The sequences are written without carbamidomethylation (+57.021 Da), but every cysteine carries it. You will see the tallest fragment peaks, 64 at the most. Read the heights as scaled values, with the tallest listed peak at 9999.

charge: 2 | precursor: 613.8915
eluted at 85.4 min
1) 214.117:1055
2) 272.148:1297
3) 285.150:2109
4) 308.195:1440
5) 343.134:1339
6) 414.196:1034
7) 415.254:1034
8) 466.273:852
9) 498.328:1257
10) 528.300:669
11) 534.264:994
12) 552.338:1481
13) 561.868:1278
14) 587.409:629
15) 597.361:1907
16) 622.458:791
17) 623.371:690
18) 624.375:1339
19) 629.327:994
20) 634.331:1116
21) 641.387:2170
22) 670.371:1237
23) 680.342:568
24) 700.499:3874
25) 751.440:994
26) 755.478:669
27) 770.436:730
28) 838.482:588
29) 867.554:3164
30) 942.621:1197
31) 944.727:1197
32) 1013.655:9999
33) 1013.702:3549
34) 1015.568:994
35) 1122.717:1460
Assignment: NVAELITLLLK (confidence 99%)
Theoretical neutral mass: 1225.7646 Da
Matched intensity: 34%
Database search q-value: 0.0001
Neutral mass: 1225.768 Da
Stretches of unproven order: N1-V2, T7-K11
Labelled peaks: y_5 = 587.409, y_6 = 700.499, y_8 = 942.621, y_9 = 1013.655, b_2 = 214.117, b_4 = 414.196, y_9-H2O²⁺ = 498.328

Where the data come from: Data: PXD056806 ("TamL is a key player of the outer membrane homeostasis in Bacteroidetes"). Material from Flavobacterium johnsoniae was analysed. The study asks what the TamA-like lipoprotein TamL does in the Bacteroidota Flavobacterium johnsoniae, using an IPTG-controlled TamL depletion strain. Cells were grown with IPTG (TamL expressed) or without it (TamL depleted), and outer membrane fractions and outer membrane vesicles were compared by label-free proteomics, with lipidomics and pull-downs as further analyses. Recorded for this sample: medium: CYE medium. The digestion used trypsin. MS/MS acquired on timsTOF Pro.